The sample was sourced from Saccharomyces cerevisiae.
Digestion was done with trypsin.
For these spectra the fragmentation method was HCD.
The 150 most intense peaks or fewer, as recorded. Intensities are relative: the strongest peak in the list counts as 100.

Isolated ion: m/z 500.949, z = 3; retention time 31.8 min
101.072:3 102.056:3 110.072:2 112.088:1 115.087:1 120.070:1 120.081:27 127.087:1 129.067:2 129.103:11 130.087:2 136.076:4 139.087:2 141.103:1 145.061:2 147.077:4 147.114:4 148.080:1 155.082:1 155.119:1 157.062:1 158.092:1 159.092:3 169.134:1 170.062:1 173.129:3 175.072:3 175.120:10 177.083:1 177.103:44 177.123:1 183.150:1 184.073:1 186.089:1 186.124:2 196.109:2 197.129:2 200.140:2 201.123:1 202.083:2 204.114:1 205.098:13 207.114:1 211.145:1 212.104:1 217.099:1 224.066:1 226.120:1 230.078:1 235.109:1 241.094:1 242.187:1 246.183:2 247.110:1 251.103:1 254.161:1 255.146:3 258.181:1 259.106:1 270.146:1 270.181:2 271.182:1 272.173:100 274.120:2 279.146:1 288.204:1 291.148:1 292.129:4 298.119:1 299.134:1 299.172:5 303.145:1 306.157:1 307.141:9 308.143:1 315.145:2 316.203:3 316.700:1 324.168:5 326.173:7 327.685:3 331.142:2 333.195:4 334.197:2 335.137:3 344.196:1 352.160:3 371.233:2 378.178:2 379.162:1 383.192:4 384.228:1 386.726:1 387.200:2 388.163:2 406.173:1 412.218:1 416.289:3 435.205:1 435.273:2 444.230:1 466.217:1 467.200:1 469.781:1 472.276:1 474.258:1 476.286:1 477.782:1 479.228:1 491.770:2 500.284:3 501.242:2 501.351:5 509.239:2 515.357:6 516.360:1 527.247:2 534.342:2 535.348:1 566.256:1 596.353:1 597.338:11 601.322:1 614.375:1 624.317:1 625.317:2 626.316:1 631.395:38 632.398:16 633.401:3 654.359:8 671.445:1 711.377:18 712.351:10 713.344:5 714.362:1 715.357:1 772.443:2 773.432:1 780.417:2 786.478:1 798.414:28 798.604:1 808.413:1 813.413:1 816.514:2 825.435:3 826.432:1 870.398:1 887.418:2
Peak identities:
147.114 → y1 +K
246.183 → y2 +V
416.289 → y4 +GL
515.357 → y5 +V
258.181 → y5^2
671.445 → y7 +GV
786.478 → y8 +D
242.187 → b2 +KL
371.233 → b3 +E
472.276 → b4 +T
601.322 → b5 +E
887.418 → b8 +NDG
129.103 → y1-18
130.087 → y1-17
870.398 → b8-17
435.205 → b8-18^2
102.056 → imm E
516.360 → y5 M+1
Putative IDs: {"KLETENDGVVGLVK": "probable, 90%"}
PTMs: none | Elemental formula: C65H113N17O23 | Bonds covered: 11 of 13 | Protein match: Succinate dehydrogenase [ubiquinone] cytochrome b small subunit, mitochondrial (SDH4, P37298) | Precursor neutral mass: 1499.825 Da